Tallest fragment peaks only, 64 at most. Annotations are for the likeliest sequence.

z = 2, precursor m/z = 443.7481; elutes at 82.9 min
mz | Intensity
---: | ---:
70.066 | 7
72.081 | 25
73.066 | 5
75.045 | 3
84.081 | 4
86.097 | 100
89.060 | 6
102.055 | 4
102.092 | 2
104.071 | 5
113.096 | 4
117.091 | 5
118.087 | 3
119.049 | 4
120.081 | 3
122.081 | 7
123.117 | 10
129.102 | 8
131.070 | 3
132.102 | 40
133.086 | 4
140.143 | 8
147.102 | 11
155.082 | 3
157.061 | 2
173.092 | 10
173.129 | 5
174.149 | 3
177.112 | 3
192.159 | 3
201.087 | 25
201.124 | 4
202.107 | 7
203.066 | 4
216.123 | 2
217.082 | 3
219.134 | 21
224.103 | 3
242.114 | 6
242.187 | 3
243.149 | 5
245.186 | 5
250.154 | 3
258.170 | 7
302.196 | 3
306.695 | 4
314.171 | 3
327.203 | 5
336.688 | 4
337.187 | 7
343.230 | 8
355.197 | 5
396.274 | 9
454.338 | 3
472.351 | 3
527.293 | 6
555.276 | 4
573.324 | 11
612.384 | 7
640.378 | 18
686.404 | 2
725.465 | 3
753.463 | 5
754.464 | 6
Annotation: 70.066 [imm. P]; 86.097 [imm. L/I]; 102.055 [imm. E]; 132.102 [y1+]; 155.082 [internal-PG]; 173.092 [a2+]; 201.087 [b2+]; 201.124 [y2-H2O+]; 219.134 [y2+]; 224.103 [internal-PGS-H2O]; 242.114 [internal-PGS]; 314.171 [b3+]; 355.197 [internal-LPGS]; 555.276 [b6+]; 573.324 [y6+]; 686.404 [y7+]
Putative IDs: {"AELPGSLSL": "95%"}
Modifications: none
Monoisotopic mass: 885.4807 Da
Mass error: +1.0 ppm
Matched intensity: 48%
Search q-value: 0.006
Source protein: Zinc finger protein PLAGL2 (PLAGL2, Q9UPG8)
Protein positions: 364-372
Measured neutral mass: 885.482 Da

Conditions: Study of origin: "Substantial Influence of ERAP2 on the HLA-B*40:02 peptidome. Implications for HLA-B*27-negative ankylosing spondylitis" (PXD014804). The sample is from Homo sapiens. Sample conditions: strain: HMy2.C1R transfected with HLA-B*40:02; material: B lymphoblastoid cells; extract: HLA class I-bound peptides (W6/32 immunoaffinity, acid elution). No enzymatic digestion preceded the measurement of these peptides. Acquisition: HCD on Q Exactive.